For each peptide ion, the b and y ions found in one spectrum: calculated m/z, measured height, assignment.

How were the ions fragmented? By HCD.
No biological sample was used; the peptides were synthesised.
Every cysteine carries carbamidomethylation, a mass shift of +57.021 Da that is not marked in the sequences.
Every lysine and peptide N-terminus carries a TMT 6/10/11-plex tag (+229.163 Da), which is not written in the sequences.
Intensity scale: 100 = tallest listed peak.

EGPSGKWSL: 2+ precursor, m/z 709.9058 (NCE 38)
m=219.1339;h=3 (y2)
m=359.2128;h=100 (b1)
m=405.2133;h=1 (y3)
m=416.2343;h=41 (b2)
m=502.2923;h=2 (y7++)
m=507.8029;h=56 (b6++)
m=513.2870;h=4 (b3)
m=530.8030;h=2 (y8++)
m=600.3190;h=16 (b4)
m=600.8425;h=41 (b7++)
m=644.3585;h=43 (b8++)
m=657.3405;h=10 (b5)
m=762.4711;h=10 (y4)
m=819.4926;h=16 (y5)
m=906.5247;h=9 (y6)
m=1003.5774;h=22 (y7)
m=1060.5989;h=56 (y8)

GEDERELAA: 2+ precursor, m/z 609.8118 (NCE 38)
m=161.0921;h=9 (y2)
m=274.1761;h=1 (y3)
m=287.1917;h=3 (b1)
m=408.7061;h=21 (b5++)
m=416.2343;h=10 (b2)
m=473.2274;h=20 (b6++)
m=529.7694;h=17 (b7++)
m=531.2612;h=100 (b3)
m=559.3198;h=14 (y5)
m=565.2880;h=20 (b8++)
m=660.3038;h=16 (b4)
m=688.3624;h=84 (y6)
m=803.3893;h=4 (y7)
m=932.4319;h=2 (y8)

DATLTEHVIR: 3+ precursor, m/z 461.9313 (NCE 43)
m=175.1190;h=63 (y1)
m=262.6688;h=22 (y4++)
m=288.2030;h=29 (y2)
m=345.1971;h=55 (b1)
m=387.2714;h=51 (y3)
m=416.2343;h=73 (b2)
m=517.2819;h=100 (b3)
m=524.3303;h=37 (y4)
m=630.3660;h=21 (b4)
m=653.3729;h=13 (y5)
m=731.4137;h=7 (b5)
m=754.4206;h=11 (y6)
m=860.4563;h=3 (b6)
m=867.5047;h=2 (y7)

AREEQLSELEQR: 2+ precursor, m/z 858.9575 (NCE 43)
m=175.1190;h=100 (y1)
m=301.2073;h=20 (b1)
m=303.1775;h=98 (y2)
m=432.2201;h=6 (y3)
m=457.3084;h=18 (b2)
m=478.7718;h=10 (b6++)
m=522.2878;h=22 (b7++)
m=545.3042;h=25 (y4)
m=586.3510;h=11 (b3)
m=586.8091;h=40 (b8++)
m=643.3511;h=8 (b9++)
m=715.3936;h=22 (b4)
m=761.3788;h=10 (y6)
m=843.4522;h=8 (b5)
m=874.4629;h=6 (y7)
m=956.5363;h=9 (b6)
m=1002.5214;h=9 (y8)
m=1131.5641;h=9 (y9)
m=1172.6108;h=15 (b8)

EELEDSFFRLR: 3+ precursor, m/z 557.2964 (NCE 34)
m=175.1190;h=12 (y1)
m=288.2030;h=3 (y2)
m=296.1899;h=2 (y4++)
m=359.2128;h=3 (b1)
m=369.7241;h=2 (y5++)
m=413.2401;h=100 (y6++)
m=470.7536;h=17 (y7++)
m=488.2554;h=12 (b2)
m=591.3726;h=2 (y4)
m=591.8170;h=5 (y9++)
m=601.3395;h=12 (b3)
m=656.3383;h=4 (y10++)
m=691.8431;h=8 (b9++)
m=730.3821;h=9 (b4)
m=748.3851;h=5 (b10++)
m=825.4730;h=1 (y6)
m=845.4090;h=24 (b5)
m=932.4410;h=2 (b6)

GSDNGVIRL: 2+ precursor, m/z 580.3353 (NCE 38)
m=132.1019;h=4 (y1)
m=287.1917;h=9 (b1)
m=288.2030;h=13 (y2)
m=374.2237;h=7 (b2)
m=401.2871;h=6 (y3)
m=489.2506;h=100 (b3)
m=514.7880;h=36 (b8++)
m=557.3770;h=7 (y5)
m=603.2936;h=13 (b4)
m=660.3151;h=91 (b5)
m=671.4199;h=79 (y6)
m=759.3834;h=92 (b6)
m=786.4468;h=5 (y7)
m=872.4675;h=25 (b7)
m=873.4789;h=14 (y8)

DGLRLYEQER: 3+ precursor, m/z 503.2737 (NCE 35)
m=175.1190;h=59 (y1)
m=304.1616;h=5 (y2)
m=336.2055;h=25 (b4++)
m=345.1971;h=71 (b1)
m=362.6667;h=2 (y5++)
m=392.7476;h=5 (b5++)
m=402.2186;h=17 (b2)
m=432.2201;h=21 (y3)
m=474.2792;h=14 (b6++)
m=497.2592;h=11 (y7++)
m=515.3027;h=15 (b3)
m=538.8005;h=29 (b7++)
m=553.8013;h=2 (y8++)
m=561.2627;h=21 (y4)
m=582.3120;h=100 (y9++)
m=602.8298;h=17 (b8++)
m=667.3511;h=27 (b9++)
m=724.3260;h=24 (y5)
m=837.4101;h=15 (y6)

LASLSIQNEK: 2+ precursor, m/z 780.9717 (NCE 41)
m=343.2543;h=100 (b1)
m=376.2757;h=62 (y1)
m=414.2914;h=76 (b2)
m=501.3234;h=99 (b3)
m=505.3183;h=28 (y2)
m=614.4075;h=48 (b4)
m=619.3613;h=38 (y3)
m=701.4395;h=79 (b5)
m=747.4199;h=36 (y4)
m=814.5236;h=13 (b6)
m=860.5039;h=12 (y5)
m=942.5822;h=14 (b7)
m=947.5359;h=20 (y6)
m=1056.6251;h=8 (b8)
m=1060.6200;h=6 (y7)
m=1147.6520;h=10 (y8)
m=1185.6677;h=4 (b9)
m=1218.6891;h=12 (y9)

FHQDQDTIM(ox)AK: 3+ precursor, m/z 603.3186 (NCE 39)
m=257.6524;h=6 (b2++)
m=321.6817;h=25 (b3++)
m=376.2757;h=79 (y1)
m=377.2386;h=36 (b1)
m=379.1952;h=85 (b4++)
m=443.2245;h=32 (b5++)
m=447.3128;h=100 (y2)
m=500.7379;h=88 (b6++)
m=514.2975;h=81 (b2)
m=551.2618;h=12 (b7++)
m=594.3483;h=55 (y3)
m=642.3561;h=24 (b3)
m=707.4323;h=7 (y4)
m=757.3831;h=45 (b4)
m=885.4417;h=6 (b5)
m=1000.4686;h=18 (b6)

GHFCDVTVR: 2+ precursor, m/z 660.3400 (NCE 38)
m=175.1190;h=76 (y1)
m=274.1874;h=8 (y2)
m=287.1917;h=35 (b1)
m=366.1785;h=11 (b4++)
m=375.2350;h=11 (y3)
m=423.6919;h=87 (b5++)
m=424.2506;h=37 (b2)
m=473.2261;h=7 (b6++)
m=474.3035;h=100 (y4)
m=571.3190;h=23 (b3)
m=589.3304;h=11 (y5)
m=731.3497;h=7 (b4)
m=749.3610;h=13 (y6)
m=846.3766;h=73 (b5)
m=896.4294;h=19 (y7)
m=945.4450;h=12 (b6)
m=1033.4884;h=7 (y8)
m=1046.4927;h=7 (b7)

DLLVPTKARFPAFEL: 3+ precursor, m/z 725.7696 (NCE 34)
m=132.1019;h=15 (y1)
m=261.1445;h=2 (y2)
m=345.1971;h=66 (b1)
m=408.2129;h=2 (y3)
m=458.2812;h=56 (b2)
m=571.3653;h=100 (b3)
m=576.3028;h=11 (y5)
m=613.3997;h=13 (b7++)
m=648.9182;h=8 (b8++)
m=654.3873;h=5 (y9++)
m=670.4337;h=84 (b4)
m=723.3712;h=6 (y6)
m=726.9688;h=15 (b9++)
m=753.4375;h=69 (y11++)
m=767.4865;h=4 (b5)
m=800.5030;h=5 (b10++)
m=802.9717;h=20 (y12++)
m=859.5137;h=14 (y13++)
m=884.5479;h=12 (b12++)
m=916.0558;h=20 (y14++)
m=950.5094;h=7 (y8)
m=958.0821;h=9 (b13++)
m=1022.6034;h=6 (b14++)
m=1505.8678;h=25 (y11)